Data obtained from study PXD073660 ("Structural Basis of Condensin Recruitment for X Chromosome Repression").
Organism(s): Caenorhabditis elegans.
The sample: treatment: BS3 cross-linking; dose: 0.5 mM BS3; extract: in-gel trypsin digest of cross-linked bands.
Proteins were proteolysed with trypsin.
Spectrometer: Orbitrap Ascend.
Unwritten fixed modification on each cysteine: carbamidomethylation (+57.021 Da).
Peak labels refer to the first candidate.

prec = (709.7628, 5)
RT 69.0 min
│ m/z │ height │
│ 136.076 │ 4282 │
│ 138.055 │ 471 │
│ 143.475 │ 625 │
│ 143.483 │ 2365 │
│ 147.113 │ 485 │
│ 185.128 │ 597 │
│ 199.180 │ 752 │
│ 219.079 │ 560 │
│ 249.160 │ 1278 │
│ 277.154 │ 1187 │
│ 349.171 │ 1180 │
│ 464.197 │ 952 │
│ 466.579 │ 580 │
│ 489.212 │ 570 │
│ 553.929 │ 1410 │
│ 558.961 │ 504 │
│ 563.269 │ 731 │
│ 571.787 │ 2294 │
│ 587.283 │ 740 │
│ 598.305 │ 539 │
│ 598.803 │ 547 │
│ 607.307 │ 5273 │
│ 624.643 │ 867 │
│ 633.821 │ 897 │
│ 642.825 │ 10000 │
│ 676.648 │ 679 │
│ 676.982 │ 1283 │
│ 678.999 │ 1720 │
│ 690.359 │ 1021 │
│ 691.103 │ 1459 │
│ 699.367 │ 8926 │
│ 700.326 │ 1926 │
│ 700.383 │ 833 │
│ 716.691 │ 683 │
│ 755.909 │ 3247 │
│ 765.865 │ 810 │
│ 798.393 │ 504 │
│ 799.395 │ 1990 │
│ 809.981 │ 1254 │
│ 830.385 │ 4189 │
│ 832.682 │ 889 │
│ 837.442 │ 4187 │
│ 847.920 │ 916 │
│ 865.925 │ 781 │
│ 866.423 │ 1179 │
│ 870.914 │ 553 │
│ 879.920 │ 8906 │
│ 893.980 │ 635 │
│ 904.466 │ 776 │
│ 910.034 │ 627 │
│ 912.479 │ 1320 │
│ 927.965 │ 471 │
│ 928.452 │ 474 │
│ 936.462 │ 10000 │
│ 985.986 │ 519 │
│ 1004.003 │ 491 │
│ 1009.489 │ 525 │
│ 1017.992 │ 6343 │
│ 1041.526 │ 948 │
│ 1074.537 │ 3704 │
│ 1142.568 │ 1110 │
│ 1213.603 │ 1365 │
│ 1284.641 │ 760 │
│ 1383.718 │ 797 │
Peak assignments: {"147.113": "y1", "349.171": "y3", "464.197": "y4", "563.269": "y5", "700.326": "y6", "799.395": "y7", "912.479": "y8", "1041.526": "y9", "1142.568": "y10", "571.787": "y10++", "1213.603": "y11", "607.307": "y11++", "1284.641": "y12", "642.825": "y12++", "699.367": "y13++", "466.579": "y13+++", "755.909": "y14++", "837.442": "y15++", "893.980": "y16++", "219.079": "b2", "489.212": "b5", "765.865": "b14++", "830.385": "b15++", "553.929": "b15+++", "879.920": "b16++", "936.462": "b17++", "624.643": "b17+++", "1017.992": "b18++", "678.999": "b18+++", "1074.537": "b19++", "716.691": "b19+++", "598.305": "y11-H2O++", "633.821": "y12-H2O++", "690.359": "y13-H2O++", "870.914": "b16-H2O++", "1009.489": "b18-NH3++", "185.128": "int(LA)", "249.160": "int(IY-CO)", "277.154": "int(IY)", "136.076": "Y immonium", "598.803": "y11-H2O++ isotope"}
Call: AM(ox)NGVTEKDRPSVEEVIYLLAATELVHVDSDK
Posterior probability: 99%
Precursor error: +0.3 ppm
Explained intensity: 84%
Bond coverage: 19 of 31
Taxon: Caenorhabditis elegans
Precursor neutral mass: 3543.778 Da